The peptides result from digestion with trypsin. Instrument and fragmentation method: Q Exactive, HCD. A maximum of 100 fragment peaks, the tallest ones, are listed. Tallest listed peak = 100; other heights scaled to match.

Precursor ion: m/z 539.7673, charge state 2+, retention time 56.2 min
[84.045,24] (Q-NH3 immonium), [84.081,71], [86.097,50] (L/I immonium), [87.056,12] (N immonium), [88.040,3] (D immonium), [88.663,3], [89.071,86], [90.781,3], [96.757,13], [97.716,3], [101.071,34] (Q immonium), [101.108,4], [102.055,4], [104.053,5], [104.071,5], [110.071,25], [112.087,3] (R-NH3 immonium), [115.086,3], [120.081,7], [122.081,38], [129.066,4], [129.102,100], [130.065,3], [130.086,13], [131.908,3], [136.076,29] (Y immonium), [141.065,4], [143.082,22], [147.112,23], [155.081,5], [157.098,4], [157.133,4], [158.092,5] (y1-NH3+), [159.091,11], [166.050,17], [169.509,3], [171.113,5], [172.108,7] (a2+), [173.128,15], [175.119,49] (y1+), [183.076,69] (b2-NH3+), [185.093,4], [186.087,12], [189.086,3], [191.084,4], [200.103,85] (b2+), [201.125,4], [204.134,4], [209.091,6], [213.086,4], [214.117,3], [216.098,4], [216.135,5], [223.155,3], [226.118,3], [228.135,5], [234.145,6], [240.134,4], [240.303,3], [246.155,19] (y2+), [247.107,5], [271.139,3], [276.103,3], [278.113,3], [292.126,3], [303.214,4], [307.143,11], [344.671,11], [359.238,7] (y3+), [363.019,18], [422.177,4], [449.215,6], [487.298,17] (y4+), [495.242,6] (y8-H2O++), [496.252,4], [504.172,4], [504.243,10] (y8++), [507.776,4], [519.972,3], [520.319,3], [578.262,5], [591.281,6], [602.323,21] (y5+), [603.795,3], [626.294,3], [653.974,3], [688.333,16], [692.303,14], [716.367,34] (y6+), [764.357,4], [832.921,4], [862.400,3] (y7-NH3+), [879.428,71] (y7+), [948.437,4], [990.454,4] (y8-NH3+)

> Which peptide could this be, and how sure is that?
AQYNDQLAR [99%]

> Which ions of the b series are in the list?
b2.

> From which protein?
AAA+ ATPase domain-containing protein (TRIADDRAFT_26755, B3RZM6, Trichoplax adhaerens), residues 126 to 134.